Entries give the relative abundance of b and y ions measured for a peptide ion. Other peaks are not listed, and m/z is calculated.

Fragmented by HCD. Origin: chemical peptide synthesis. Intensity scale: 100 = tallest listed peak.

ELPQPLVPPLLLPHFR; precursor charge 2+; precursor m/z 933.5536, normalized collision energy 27
- 243.134 : 2% b2
- 340.187 : 1% b3
- 468.245 : 5% b4
- 545.332 : 18% y9^2
- 556.299 : 9% y4
- 669.383 : 2% y5
- 678.382 : 2% b6
- 699.935 : 12% y12^2
- 777.451 : 17% b7
- 812.490 : 16% y14^2
- 992.604 : 3% y8
- 1089.657 : 100% y9
- 1188.725 : 7% y10
- 1301.809 : 2% y11
- 1398.862 : 27% y12
- 1526.921 : 1% y13

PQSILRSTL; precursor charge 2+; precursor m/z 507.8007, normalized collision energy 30
- 132.102 : 12% y1
- 226.119 : 34% b2
- 233.150 : 1% y2
- 313.151 : 7% b3
- 348.214 : 2% b6^2
- 426.235 : 2% b4
- 442.253 : 5% b8^2
- 459.274 : 4% y8^2
- 476.283 : 7% y4
- 589.367 : 12% y5
- 702.451 : 11% y6
- 789.483 : 100% y7
- 917.541 : 32% y8

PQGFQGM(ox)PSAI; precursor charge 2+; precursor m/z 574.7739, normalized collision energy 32
- 132.102 : 68% y1
- 203.139 : 40% y2
- 226.119 : 28% b2
- 283.140 : 27% b3
- 290.171 : 10% y3
- 387.224 : 72% y4
- 430.208 : 21% b4
- 558.267 : 44% b5
- 615.289 : 96% b6
- 762.324 : 100% b7
- 946.409 : 13% b9
- 1017.446 : 11% b10